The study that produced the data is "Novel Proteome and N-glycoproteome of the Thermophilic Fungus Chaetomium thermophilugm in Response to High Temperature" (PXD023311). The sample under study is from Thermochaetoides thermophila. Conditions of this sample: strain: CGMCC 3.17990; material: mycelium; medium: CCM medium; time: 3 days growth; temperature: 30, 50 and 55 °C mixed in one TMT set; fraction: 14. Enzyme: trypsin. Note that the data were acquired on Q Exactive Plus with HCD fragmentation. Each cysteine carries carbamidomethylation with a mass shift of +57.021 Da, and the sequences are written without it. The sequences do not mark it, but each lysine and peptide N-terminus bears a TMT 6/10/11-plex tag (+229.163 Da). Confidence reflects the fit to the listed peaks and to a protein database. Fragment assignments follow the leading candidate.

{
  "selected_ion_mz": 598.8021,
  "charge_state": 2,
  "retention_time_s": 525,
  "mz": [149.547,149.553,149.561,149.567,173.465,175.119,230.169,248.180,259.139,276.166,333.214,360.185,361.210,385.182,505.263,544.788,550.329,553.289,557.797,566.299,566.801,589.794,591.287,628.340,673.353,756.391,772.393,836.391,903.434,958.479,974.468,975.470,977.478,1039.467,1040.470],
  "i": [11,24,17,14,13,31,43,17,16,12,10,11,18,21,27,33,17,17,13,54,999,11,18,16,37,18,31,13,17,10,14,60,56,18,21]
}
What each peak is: y1 175.119 | tag ion 230.169 | y2-NH3 259.139 | y2 276.166 | a1 333.214 | y3-NH3 360.185 | b1 361.210 | b3 505.263 | precursor-CH4SO^2 566.801 | precursor-H2O^2 589.794 | y6-CH4SO 628.340 | b5 673.353 | b6-CH4SO 756.391 | y8-CH4SO 772.393 | y8 836.391 | b8-CH4SO 958.479
Sequences that fit:
* MGSPAM(ox)TTR (0.90)
Calculated monoisotopic mass: 1195.5892 Da
Precursor mass error: +0.4 ppm
Protein's organism: Chaetomium thermophilum
Observed mass: 1195.590 Da